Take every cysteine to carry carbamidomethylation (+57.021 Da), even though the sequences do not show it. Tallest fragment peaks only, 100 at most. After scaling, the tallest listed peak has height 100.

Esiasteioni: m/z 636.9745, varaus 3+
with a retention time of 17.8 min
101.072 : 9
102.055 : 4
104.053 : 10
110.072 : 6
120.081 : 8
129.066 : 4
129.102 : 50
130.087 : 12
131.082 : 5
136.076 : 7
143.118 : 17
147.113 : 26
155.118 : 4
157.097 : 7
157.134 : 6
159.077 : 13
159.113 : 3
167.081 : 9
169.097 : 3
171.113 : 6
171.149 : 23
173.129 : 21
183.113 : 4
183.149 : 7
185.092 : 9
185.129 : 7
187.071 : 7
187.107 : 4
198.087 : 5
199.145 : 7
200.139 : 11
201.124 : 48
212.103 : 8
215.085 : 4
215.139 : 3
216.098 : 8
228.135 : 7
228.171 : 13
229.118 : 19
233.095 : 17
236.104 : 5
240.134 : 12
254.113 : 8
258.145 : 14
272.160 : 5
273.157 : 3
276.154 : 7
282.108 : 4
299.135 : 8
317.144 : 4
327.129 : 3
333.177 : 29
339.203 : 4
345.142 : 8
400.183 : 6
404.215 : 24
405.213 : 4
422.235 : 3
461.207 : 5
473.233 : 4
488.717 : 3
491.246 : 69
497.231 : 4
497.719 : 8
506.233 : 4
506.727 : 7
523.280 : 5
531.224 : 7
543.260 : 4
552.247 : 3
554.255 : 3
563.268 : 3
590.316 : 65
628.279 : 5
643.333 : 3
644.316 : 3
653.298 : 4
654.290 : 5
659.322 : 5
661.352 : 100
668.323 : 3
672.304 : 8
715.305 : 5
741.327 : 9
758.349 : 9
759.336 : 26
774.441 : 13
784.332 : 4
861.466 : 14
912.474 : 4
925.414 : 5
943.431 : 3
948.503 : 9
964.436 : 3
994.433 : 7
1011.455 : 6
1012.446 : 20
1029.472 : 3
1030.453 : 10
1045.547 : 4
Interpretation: (ac)-NIMM(ox)TQSPSSLAVSAGEK 65%; (ac)-NIM(ox)MTQSPSSLAVSAGEK 35%
Neutral mass: 1907.902 Da
Annotated peaks (top candidate): {"y1": 147.113, "y2": 276.154, "y3": 333.177, "y4": 404.215, "y5": 491.246, "y6": 590.316, "y7": 661.352, "y8": 774.441, "y9": 861.466, "y10": 948.503, "y11": 1045.547, "y11++": 523.280, "y1-H2O": 129.102, "y1-NH3": 130.087, "y2-H2O": 258.145, "y5-H2O": 473.233, "y9-H2O++": 422.235, "a1": 129.066, "int SAG-H2O": 198.087, "int SAG": 216.098, "int SLA": 272.160, "int TQS-H2O": 299.135, "int TQS": 317.144, "int SAGE": 345.142, "int QSPS": 400.183, "imm Q": 101.072, "imm E": 102.055, "imm M": 104.053}

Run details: The digest was prepared with trypsin. Acquisition details: instrument Q Exactive HF, fragmentation HCD.